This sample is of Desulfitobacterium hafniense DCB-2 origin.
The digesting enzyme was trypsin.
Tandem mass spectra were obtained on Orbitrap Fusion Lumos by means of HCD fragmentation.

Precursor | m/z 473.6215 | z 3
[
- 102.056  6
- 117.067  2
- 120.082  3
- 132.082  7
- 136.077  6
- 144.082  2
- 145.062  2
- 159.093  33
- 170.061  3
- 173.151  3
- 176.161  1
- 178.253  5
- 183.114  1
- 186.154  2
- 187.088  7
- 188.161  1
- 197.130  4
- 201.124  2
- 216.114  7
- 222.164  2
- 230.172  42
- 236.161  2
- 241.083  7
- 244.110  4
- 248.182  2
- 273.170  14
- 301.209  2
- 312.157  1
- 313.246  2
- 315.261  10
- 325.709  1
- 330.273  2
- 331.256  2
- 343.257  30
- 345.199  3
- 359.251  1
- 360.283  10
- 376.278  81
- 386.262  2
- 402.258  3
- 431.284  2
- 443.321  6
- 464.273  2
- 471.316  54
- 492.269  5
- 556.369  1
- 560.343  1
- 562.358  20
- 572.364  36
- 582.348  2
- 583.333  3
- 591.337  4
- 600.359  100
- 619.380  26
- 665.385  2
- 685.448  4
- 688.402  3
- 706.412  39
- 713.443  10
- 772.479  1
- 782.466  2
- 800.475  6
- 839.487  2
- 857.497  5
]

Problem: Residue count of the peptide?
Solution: It has 8 residues.

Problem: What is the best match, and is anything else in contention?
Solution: (tmt)-LQEISGWK(tmt) (0.99)

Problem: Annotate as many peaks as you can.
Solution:
102.056 imm(E)
117.067 int. SG-CO
145.062 int. SG
159.093 imm(W)
183.114 int. IS-H2O
201.124 int. IS
216.114 int. GW-CO
230.172 cleaved tag
244.110 int. GW
273.170 y2-NH3^2
315.261 a1
343.257 b1
345.199 y4-NH3^2
359.251 y1-NH3
376.278 y1
443.321 a2
471.316 b2
562.358 y2
572.364 a3
582.348 b3-H2O
583.333 b3-NH3
600.359 b3
619.380 y3
685.448 a4
688.402 y4-H2O
706.412 y4
713.443 b4
772.479 a5
782.466 b5-H2O
800.475 b5
839.487 b6-H2O
857.497 b6

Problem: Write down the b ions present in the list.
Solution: b1, b2, b3, b4, b5 and b6.

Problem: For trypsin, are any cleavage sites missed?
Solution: It has none.